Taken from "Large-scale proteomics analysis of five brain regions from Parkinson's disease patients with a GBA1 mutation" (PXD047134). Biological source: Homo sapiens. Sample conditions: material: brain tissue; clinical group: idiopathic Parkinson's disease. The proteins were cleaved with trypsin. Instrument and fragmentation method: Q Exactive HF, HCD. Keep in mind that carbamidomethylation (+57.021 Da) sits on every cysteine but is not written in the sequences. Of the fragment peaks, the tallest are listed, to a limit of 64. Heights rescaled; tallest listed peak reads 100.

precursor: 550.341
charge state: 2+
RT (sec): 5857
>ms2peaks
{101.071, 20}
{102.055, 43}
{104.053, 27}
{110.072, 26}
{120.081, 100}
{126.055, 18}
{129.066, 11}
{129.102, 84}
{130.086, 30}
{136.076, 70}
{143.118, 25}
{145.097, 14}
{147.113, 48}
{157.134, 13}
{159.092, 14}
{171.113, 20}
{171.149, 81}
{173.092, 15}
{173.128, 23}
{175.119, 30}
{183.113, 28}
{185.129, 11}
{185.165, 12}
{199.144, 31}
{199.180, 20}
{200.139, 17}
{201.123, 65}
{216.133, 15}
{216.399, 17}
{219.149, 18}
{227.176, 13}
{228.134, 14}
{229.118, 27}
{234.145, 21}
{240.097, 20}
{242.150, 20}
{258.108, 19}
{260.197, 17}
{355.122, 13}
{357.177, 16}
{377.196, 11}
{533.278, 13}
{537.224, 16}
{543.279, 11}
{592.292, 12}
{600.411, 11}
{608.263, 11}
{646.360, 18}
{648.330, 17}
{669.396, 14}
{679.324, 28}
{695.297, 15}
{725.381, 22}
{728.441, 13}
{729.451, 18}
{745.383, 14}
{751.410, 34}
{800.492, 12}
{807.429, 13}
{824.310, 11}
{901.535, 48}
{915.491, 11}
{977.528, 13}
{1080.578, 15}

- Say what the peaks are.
  y1 (147.113), y2 (260.197), y6 (600.411), y7 (729.451), y8 (800.492), y9 (901.535), b2 (199.144), y1-18 (129.102), y1-17 (130.086), a2 (171.149), immonium E (102.055)

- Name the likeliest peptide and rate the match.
  VVTAEAVAVLK, high, 99%

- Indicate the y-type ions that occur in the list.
  y1, y2, y6, y7, y8 and y9.

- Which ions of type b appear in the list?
  b2.

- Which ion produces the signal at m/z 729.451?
  Peak m/z 729.451 -> y7: the last 7 residues (EAVAVLK), charge 1+.

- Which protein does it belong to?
  Microtubule-associated protein 2 (MAP2, P11137), residues 97 to 107.